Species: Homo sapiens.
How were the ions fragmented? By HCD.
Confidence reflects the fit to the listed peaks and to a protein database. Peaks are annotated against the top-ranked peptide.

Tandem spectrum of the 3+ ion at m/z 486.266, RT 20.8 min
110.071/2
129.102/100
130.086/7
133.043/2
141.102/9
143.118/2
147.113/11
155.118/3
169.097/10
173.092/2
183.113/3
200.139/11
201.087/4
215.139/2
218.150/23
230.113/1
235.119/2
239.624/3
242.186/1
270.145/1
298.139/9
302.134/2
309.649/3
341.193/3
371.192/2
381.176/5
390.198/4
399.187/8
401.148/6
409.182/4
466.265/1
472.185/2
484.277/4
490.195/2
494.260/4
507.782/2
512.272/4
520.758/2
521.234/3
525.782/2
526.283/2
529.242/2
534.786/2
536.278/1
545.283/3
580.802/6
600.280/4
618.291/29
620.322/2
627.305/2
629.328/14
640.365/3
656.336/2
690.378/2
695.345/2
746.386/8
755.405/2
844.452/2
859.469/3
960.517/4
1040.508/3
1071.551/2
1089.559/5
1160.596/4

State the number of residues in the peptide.
Residues: 14.

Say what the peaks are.
147.113: y1 | 218.150: y2 | 390.198: y4 | 521.234: y5 | 618.291: y6 | 309.649: y6^2 | 746.386: y7 | 859.469: y8 | 960.517: y9 | 1089.559: y10 | 545.283: y10^2 | 1160.596: y11 | 580.802: y11^2 | 629.328: y12^2 | 200.139: b2 | 620.322: b12^2 | 129.102: y1-H2O | 130.086: y1-NH3 | 1071.551: y10-H2O | 536.278: y10-H2O^2 | 183.113: b2-NH3 | 525.782: b10-NH3^2 | 298.139: int(PAE) | 302.134: int(AET) | 399.187: int(PAET) | 401.148: int(PMGN[Deamidated]) | 472.185: int(PMGN[Deamidated]A) | 512.272: int(PAETL) | 640.365: int(PAETLK) | 526.283: b10-NH3^2 isotope

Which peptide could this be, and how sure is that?
AKPAETLKPMGN[Deamidated]AK
Reliability: 0.99